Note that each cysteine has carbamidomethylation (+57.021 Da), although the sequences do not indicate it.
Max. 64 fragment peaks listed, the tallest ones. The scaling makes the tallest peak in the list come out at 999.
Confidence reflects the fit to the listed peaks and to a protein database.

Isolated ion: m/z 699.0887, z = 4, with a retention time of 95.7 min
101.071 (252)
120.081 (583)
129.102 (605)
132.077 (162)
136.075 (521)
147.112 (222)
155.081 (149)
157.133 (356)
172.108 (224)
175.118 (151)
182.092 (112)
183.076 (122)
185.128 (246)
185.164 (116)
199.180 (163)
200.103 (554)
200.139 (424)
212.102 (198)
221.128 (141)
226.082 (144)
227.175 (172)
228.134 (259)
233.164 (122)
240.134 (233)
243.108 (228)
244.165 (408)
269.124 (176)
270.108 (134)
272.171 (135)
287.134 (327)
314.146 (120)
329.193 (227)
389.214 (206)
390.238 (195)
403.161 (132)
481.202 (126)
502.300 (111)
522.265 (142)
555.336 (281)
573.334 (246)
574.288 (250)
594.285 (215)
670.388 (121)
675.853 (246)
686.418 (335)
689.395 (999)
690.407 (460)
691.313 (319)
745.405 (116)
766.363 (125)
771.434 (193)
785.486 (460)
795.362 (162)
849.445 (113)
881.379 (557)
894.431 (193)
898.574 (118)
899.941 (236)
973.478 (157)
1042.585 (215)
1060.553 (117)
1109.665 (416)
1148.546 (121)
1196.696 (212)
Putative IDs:
* LANQAADYFGDAFKQCQYKDTLPK at M+1: 90%
Molecular formula: C125H186N32O39S; Calculated mass: 2791.3276 Da; Explained intensity: 23%; Protein match: Programmed cell death 6-interacting protein (PDCD6IP, Q8WUM4); Organism: Homo sapiens
Explained peaks: 147.112 y1, 244.165 y2, 899.941 y15^2+, 973.478 y16^2+, 185.128 b2, 129.102 y1-18, 157.133 a2, 101.071 immonium Q, 120.081 immonium F, 136.075 immonium Y

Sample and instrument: The biological material was derived from Homo sapiens. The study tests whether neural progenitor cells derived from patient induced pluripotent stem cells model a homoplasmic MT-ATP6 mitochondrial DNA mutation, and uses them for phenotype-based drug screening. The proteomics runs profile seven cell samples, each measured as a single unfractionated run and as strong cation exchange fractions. Sample details: method: strong cation exchange fractionation; extract: strong cation exchange peptide fraction; fraction: SCX fraction 5. Digestion of the proteins employed trypsin. Fragmentation was carried out by HCD.